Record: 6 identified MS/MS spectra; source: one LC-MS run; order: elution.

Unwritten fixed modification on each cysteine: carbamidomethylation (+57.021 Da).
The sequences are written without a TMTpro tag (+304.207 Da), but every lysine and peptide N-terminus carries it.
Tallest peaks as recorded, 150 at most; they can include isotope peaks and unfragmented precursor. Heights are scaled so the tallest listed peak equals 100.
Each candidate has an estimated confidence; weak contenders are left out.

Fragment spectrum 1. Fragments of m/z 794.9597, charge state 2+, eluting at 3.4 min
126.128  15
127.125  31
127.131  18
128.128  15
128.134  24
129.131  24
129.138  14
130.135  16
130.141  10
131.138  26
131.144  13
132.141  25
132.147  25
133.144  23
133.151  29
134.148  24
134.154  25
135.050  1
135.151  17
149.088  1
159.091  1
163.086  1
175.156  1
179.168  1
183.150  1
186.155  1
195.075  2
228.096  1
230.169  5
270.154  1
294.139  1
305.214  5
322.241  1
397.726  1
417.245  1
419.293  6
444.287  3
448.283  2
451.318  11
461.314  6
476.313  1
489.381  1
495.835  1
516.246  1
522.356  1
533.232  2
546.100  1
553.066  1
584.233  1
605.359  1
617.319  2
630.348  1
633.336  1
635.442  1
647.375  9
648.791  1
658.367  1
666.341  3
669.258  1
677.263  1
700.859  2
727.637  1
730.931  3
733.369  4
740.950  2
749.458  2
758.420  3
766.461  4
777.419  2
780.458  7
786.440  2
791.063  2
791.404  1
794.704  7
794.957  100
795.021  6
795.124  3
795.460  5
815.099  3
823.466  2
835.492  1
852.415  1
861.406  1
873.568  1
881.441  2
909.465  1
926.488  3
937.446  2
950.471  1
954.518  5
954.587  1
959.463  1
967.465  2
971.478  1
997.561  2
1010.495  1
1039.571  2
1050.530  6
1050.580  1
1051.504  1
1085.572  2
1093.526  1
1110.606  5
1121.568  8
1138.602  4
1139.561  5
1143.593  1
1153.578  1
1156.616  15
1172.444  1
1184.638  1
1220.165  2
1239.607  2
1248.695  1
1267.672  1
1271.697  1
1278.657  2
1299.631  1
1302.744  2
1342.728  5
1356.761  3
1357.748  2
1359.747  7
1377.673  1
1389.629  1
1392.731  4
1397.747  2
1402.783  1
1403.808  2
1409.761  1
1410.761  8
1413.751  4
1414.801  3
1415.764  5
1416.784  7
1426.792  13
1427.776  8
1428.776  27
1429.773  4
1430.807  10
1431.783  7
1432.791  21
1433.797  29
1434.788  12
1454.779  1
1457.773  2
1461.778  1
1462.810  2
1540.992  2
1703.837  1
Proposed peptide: RGEFCIAK
Assignment confidence: 95%
Other possibilities: none found
Modifications: only the fixed ones; Explained intensity: 60%
Identified fragments: reporter = 126.13 | reporter = 127.13 | reporter = 127.13 | reporter = 128.13 | reporter = 128.13 | reporter = 129.13 | reporter = 129.14 | reporter = 130.14 | reporter = 130.14 | reporter = 131.14 | reporter = 131.14 | reporter = 132.14 | reporter = 132.15 | reporter = 133.14 | reporter = 133.15 | reporter = 134.15 | reporter = 134.15 | reporter = 135.15 | intact tag = 305.21 | b4++ = 397.73 | y1 = 451.32 | b1 = 461.31 | y2 = 522.36 | b3-NH3 = 630.35 | y3 = 635.44 | b3 = 647.38 | b4-NH3 = 777.42 | p-NH3++ = 786.44 | p++ = 794.96 | p++ isotope = 795.46 | b5-NH3 = 937.45 | b6-NH3 = 1050.53 | a7 = 1110.61 | b7-NH3 = 1121.57 | b7 = 1138.60

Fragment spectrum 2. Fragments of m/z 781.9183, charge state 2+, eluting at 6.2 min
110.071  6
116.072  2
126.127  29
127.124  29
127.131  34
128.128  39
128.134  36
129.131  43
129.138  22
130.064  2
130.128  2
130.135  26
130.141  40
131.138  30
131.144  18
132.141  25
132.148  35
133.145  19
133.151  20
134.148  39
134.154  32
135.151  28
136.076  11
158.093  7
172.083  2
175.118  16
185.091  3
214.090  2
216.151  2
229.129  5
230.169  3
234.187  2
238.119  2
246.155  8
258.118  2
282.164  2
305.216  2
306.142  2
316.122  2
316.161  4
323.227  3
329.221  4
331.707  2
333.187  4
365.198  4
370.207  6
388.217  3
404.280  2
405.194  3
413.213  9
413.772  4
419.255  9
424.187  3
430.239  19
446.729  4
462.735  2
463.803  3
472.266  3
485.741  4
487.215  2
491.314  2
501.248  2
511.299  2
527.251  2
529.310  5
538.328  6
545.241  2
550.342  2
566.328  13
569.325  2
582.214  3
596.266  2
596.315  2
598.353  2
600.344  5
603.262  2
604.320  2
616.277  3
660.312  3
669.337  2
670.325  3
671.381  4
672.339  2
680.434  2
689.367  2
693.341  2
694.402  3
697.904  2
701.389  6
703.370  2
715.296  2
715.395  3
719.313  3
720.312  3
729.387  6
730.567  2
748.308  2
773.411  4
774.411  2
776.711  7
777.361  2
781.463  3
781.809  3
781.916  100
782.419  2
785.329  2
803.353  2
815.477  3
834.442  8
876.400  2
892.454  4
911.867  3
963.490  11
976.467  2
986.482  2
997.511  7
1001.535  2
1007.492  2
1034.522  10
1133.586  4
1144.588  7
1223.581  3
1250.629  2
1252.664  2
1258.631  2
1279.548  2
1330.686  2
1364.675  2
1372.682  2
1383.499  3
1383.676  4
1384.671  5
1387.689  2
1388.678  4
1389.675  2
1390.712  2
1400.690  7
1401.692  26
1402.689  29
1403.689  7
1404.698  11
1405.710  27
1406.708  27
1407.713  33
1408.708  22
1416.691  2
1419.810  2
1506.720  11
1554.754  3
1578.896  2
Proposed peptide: NFYYAAVPSAR
Assignment confidence: 99%
Other possibilities: none found
Modifications: only the fixed ones; Explained intensity: 66%
Identified fragments: reporter = 126.13 | reporter = 127.12 | reporter = 127.13 | reporter = 128.13 | reporter = 128.13 | reporter = 129.13 | reporter = 129.14 | reporter = 130.13 | reporter = 130.14 | reporter = 130.14 | reporter = 131.14 | reporter = 131.14 | reporter = 132.14 | reporter = 132.15 | reporter = 133.15 | reporter = 133.15 | reporter = 134.15 | reporter = 134.15 | reporter = 135.15 | Y immonium = 136.08 | y1-NH3 = 158.09 | y1 = 175.12 | y2-NH3 = 229.13 | y2 = 246.16 | internal-YAA = 306.14 | y3-NH3 = 316.16 | y3 = 333.19 | y4-NH3 = 413.21 | b1 = 419.26 | y4 = 430.24 | y5-H2O = 511.30 | y5 = 529.31 | a2 = 538.33 | internal-FYYA = 545.24 | b2 = 566.33 | y6 = 600.34 | y7 = 671.38 | a3 = 701.39 | b3 = 729.39 | p-NH3++ = 773.41 | p++ = 781.92 | p++ isotope = 782.42 | y8 = 834.44 | b4 = 892.45 | b5 = 963.49 | y9 = 997.51 | b6 = 1034.52 | b7 = 1133.59 | y10 = 1144.59

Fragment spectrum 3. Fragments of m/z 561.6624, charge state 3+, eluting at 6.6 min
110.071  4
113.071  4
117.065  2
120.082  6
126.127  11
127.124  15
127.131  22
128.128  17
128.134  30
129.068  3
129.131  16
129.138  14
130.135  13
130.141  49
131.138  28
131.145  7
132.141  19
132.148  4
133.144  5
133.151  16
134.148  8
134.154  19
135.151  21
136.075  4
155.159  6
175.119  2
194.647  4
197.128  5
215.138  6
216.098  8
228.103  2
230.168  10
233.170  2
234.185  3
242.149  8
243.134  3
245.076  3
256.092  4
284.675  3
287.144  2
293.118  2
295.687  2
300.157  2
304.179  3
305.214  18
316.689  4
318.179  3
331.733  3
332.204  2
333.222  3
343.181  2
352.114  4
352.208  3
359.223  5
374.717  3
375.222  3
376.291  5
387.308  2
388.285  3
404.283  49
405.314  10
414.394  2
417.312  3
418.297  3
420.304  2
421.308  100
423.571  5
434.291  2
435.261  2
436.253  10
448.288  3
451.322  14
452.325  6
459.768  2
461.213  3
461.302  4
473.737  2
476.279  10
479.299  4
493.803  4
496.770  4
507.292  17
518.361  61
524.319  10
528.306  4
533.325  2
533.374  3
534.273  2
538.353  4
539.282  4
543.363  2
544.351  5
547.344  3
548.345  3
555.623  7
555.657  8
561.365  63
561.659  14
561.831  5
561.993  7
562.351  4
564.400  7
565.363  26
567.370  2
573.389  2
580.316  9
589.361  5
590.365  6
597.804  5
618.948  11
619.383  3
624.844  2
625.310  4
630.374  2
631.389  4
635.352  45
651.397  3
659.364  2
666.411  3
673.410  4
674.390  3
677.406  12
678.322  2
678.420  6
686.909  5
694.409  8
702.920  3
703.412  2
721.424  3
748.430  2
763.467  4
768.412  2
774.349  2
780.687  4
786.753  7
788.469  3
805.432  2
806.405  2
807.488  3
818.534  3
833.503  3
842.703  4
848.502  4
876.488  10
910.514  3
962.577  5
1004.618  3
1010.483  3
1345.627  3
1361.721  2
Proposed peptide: MAQLQLENK
Assignment confidence: 99%
Other possibilities: none found
Modifications: only the fixed ones; Explained intensity: 41%
Identified fragments: reporter = 126.13 | reporter = 127.12 | reporter = 127.13 | reporter = 128.13 | reporter = 128.13 | reporter = 129.13 | reporter = 129.14 | reporter = 130.14 | reporter = 130.14 | reporter = 131.14 | reporter = 131.15 | reporter = 132.14 | reporter = 132.15 | reporter = 133.14 | reporter = 133.15 | reporter = 134.15 | reporter = 134.15 | reporter = 135.15 | intact tag = 305.21 | y1-NH3 = 434.29 | b1 = 436.25 | y1 = 451.32 | y1 isotope = 452.33 | y5-NH3++ = 459.77 | a2 = 479.30 | b2 = 507.29 | p-H2O+++ = 555.66 | y2 = 565.36 | b3 = 635.35 | y3 = 694.41 | b4 = 748.43 | y4 = 807.49 | a5 = 848.50 | b5 = 876.49

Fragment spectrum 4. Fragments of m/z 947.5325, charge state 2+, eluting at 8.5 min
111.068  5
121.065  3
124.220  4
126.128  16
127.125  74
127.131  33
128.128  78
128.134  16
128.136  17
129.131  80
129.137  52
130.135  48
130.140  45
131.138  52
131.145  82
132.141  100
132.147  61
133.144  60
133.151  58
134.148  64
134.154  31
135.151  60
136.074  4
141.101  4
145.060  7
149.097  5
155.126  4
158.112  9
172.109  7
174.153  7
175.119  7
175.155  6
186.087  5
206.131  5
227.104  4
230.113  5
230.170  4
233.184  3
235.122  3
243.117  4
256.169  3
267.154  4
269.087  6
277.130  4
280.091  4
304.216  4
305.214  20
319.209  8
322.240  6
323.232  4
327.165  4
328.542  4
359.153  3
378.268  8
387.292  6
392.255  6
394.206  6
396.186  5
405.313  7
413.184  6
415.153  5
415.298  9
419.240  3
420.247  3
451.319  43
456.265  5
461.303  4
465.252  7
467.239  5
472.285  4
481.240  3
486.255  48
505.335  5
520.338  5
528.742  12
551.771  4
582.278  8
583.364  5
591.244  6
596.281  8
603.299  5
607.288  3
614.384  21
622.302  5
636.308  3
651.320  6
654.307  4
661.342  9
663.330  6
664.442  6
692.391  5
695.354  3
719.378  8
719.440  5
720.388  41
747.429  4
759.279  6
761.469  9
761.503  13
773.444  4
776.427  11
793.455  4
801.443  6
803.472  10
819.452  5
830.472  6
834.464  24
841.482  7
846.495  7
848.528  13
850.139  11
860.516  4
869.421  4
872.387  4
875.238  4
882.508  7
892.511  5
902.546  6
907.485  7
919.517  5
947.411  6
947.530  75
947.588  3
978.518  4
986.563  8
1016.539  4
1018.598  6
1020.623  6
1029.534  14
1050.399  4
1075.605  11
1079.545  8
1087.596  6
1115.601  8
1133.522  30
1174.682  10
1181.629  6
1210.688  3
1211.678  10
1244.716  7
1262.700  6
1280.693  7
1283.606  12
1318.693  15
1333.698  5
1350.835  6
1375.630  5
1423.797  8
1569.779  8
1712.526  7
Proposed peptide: DGGSVVGASVFYK
Assignment confidence: 90%
Other possibilities: none found
Modifications: only the fixed ones; Explained intensity: 63%
Identified fragments: reporter = 126.13 | reporter = 127.13 | reporter = 127.13 | reporter = 128.13 | reporter = 128.13 | reporter = 128.14 | reporter = 129.13 | reporter = 129.14 | reporter = 130.14 | reporter = 130.14 | reporter = 131.14 | reporter = 131.15 | reporter = 132.14 | reporter = 132.15 | reporter = 133.14 | reporter = 133.15 | reporter = 134.15 | reporter = 134.15 | reporter = 135.15 | Y immonium = 136.07 | intact tag = 305.21 | a1 = 392.26 | y1 = 451.32 | b4-H2O = 603.30 | y2 = 614.38 | a5 = 692.39 | b5 = 720.39 | b6-H2O = 801.44 | b6 = 819.45 | y4 = 860.52 | p++ = 947.53 | b9-H2O = 1016.54 | y6 = 1018.60 | y7 = 1075.61 | b10-H2O = 1115.60 | y8 = 1174.68 | b11 = 1280.69

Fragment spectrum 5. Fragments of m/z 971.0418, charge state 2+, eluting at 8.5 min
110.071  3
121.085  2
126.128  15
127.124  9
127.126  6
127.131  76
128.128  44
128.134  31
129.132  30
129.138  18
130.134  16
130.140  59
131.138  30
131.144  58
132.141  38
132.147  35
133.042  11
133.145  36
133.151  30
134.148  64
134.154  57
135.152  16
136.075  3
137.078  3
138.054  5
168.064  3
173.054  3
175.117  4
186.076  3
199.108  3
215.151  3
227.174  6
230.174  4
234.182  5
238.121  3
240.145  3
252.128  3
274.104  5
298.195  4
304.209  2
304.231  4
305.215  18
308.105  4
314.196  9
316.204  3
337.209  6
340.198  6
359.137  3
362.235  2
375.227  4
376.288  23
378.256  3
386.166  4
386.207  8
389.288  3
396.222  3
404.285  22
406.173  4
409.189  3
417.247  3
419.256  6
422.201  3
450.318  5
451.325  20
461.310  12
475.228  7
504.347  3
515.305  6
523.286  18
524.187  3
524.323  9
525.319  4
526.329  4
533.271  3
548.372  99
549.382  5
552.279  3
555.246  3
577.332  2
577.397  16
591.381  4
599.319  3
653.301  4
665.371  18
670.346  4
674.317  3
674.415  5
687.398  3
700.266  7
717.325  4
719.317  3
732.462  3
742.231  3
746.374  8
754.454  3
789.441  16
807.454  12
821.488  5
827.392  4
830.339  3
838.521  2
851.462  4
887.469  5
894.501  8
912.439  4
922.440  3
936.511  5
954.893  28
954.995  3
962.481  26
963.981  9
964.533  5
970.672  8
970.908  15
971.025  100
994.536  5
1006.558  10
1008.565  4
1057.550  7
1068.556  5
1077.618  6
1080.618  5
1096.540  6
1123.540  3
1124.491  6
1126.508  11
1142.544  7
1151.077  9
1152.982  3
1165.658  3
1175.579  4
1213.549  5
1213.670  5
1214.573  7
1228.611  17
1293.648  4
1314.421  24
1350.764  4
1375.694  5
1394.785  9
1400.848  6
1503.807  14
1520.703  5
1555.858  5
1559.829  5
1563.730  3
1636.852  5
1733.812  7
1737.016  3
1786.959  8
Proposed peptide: VGVNDFCPTVPK
Assignment confidence: 99%
Other possibilities: none found
Modifications: only the fixed ones; Explained intensity: 53%
Identified fragments: reporter = 126.13 | reporter = 127.12 | reporter = 127.13 | reporter = 127.13 | reporter = 128.13 | reporter = 128.13 | reporter = 129.13 | reporter = 129.14 | reporter = 130.13 | reporter = 130.14 | reporter = 131.14 | reporter = 131.14 | reporter = 132.14 | reporter = 132.15 | C(cam) immonium = 133.04 | reporter = 133.15 | reporter = 133.15 | reporter = 134.15 | reporter = 134.15 | reporter = 135.15 | intact tag = 305.22 | internal-CPT = 359.14 | a1 = 376.29 | internal-GVND = 386.17 | b1 = 404.29 | y2 = 548.37 | b4 = 674.42 | b5 = 789.44 | b6 = 936.51 | b7 = 1096.54 | b8-H2O = 1175.58 | b10-H2O = 1375.69

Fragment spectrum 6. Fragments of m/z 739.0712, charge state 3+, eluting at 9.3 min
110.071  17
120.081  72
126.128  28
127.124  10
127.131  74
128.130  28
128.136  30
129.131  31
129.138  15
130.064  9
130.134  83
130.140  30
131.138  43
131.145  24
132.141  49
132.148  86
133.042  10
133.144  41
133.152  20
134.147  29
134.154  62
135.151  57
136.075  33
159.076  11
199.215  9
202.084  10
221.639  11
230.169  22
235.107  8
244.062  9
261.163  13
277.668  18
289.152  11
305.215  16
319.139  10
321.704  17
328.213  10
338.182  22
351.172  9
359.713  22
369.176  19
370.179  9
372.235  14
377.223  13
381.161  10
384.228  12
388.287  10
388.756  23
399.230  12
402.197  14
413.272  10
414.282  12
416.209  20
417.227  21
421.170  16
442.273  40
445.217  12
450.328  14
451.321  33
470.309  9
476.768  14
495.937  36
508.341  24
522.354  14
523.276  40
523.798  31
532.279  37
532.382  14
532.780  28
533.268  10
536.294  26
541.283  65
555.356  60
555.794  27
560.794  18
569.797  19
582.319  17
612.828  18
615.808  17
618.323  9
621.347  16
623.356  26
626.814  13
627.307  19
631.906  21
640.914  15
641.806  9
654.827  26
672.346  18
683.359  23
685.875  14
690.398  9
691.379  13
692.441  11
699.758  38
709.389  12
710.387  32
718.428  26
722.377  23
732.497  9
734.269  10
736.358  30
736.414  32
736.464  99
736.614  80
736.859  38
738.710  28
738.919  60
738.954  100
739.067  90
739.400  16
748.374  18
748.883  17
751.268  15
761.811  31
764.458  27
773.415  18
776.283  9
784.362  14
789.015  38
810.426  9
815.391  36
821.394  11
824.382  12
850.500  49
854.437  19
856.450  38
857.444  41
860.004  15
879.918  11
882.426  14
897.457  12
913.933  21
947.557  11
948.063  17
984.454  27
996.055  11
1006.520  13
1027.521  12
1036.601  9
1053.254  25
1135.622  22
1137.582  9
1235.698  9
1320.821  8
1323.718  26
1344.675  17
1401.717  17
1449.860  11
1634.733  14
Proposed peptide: HLYDFTGNLNLDGK
Assignment confidence: 99%
Other possibilities: none found
Modifications: only the fixed ones; Explained intensity: 42%
Identified fragments: H immonium = 110.07 | F immonium = 120.08 | reporter = 126.13 | reporter = 127.12 | reporter = 127.13 | reporter = 128.13 | reporter = 128.14 | reporter = 129.13 | reporter = 129.14 | reporter = 130.13 | reporter = 130.14 | reporter = 131.14 | reporter = 131.15 | reporter = 132.14 | reporter = 132.15 | reporter = 133.14 | reporter = 133.15 | reporter = 134.15 | reporter = 134.15 | reporter = 135.15 | Y immonium = 136.08 | b1++ = 221.64 | intact tag = 305.22 | b3++ = 359.71 | a1 = 414.28 | b4++ = 417.23 | internal-DFTG = 421.17 | b1 = 442.27 | y1 = 451.32 | y2 = 508.34 | b6-H2O++ = 532.28 | b6-H2O++ isotope = 532.78 | b6++ = 541.28 | b2 = 555.36 | b7-H2O++ = 560.79 | b7++ = 569.80 | b8++ = 626.81 | b9++ = 683.36 | b3 = 718.43 | p+++ = 739.07 | p+++ isotope = 739.40 | y5 = 850.50 | b12++ = 854.44 | y9 = 1235.70

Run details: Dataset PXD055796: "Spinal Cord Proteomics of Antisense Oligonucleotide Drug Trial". Sample source (organism): Homo sapiens. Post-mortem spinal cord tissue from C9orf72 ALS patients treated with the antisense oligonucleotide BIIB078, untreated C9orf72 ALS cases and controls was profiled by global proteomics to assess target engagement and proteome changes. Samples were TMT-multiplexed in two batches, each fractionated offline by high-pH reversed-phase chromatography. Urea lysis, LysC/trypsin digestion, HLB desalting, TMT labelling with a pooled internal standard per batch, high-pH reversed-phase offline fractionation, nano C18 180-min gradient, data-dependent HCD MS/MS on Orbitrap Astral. Recorded for this sample: run type: fraction series; material: spinal cord tissue; extract: high-pH reversed-phase peptide fraction; fraction: 05. Protease: trypsin. Fragmentation: HCD; instrument: Orbitrap Astral.